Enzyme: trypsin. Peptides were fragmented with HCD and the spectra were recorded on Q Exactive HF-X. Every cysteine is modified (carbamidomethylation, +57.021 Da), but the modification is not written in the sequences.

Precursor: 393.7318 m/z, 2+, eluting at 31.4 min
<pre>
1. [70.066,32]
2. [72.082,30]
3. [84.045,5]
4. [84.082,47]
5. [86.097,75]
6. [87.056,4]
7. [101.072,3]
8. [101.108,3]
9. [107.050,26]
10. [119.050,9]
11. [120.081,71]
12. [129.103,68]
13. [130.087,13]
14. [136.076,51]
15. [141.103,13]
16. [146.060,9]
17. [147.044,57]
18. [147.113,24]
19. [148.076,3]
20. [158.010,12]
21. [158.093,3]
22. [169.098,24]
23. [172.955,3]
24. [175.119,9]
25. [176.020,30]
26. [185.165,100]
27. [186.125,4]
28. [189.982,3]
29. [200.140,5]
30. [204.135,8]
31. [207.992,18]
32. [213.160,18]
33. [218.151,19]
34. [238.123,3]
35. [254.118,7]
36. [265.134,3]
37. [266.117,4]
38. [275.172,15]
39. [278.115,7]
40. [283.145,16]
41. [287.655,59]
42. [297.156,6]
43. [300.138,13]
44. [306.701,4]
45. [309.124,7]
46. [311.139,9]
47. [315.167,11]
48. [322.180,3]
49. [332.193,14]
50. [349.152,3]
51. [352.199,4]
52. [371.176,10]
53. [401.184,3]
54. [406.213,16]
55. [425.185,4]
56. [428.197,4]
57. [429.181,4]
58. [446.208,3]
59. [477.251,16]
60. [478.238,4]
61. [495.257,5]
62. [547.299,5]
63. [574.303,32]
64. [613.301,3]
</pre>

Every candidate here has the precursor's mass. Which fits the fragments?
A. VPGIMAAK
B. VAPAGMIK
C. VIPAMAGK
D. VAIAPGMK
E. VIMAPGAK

C, namely VIPAMAGK. Series b and y, matched ions: 2 for A, 1 for B, 8 for C, 1 for D and 6 for E.

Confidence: near certain
What each peak is: 147.11: y1 +K, 204.14: y2 +G, 275.17: y3 +A, 406.21: y4 +M, 477.25: y5 +A, 574.30: y6 +P, 287.66: y6(2+), 213.16: b2 +VI, 129.10: y1-H2O, 130.09: y1-NH3, 186.13: y2-H2O, 185.17: a2, 300.14: int(PAM), 371.18: int(PAMA), 428.20: int(PAMAG), 70.07: immonium P, 72.08: immonium V, 84.08: immonium K-NH3, 86.10: immonium L/I, 101.11: immonium K